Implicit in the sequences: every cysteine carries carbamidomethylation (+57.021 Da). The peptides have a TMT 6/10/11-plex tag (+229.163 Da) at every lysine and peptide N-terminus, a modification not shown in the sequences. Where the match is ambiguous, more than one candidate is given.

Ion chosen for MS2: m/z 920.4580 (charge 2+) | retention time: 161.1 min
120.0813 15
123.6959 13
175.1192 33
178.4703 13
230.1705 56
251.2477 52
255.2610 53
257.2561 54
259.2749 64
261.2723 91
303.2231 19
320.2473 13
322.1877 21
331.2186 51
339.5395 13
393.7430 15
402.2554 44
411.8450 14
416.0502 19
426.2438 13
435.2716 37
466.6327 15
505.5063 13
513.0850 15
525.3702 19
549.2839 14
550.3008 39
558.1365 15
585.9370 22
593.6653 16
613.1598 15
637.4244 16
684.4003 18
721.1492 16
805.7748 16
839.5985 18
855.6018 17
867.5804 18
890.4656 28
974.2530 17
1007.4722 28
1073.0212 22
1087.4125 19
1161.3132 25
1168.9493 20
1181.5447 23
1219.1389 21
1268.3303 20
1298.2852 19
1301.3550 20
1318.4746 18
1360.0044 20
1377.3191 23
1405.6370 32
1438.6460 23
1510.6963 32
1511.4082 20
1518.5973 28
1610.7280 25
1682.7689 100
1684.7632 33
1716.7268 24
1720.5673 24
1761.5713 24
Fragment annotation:
175.1192: y_1+ +R
322.1877: y_2+ +F
435.2716: y_3+ +I
550.3008: y_4+ +D
1007.4722: y_9+
1181.5447: y_11+ +SS
331.2186: b_1+ +T
402.2554: b_2+ +A
890.4656: b_7+
1405.6370: b_12+
303.2231: a_1+
120.0813: F immonium
230.1705: whole tag
Top hit: TAWASSGLGDDDIFR, confident
Modifications: only the fixed ones; Elemental formula: C78[13C]4H123N20[15N]O27; Calculated mass: 1838.9002 Da; Intensity explained: 25%; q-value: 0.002; Protein: Uncharacterized protein (MGAL_10B058579, A0A8B6CFP2); Position in protein: 232-246; Organism: Mytilus galloprovincialis; Observed mass: 1838.901 Da; Order taken from the database: W3-A4, L8-D11

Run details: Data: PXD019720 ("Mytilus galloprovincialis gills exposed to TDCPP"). Sample: Mytilus galloprovincialis. Sample conditions: run type: fraction series; material: gills; mixed conditions: control, solvent control (acetone) and TDCPP 10 µg/L at 7 and 28 days; extract: high pH reversed-phase peptide fraction; fraction: fraction 4. Proteolysis: trypsin. The mass spectrometer was LTQ Orbitrap Elite.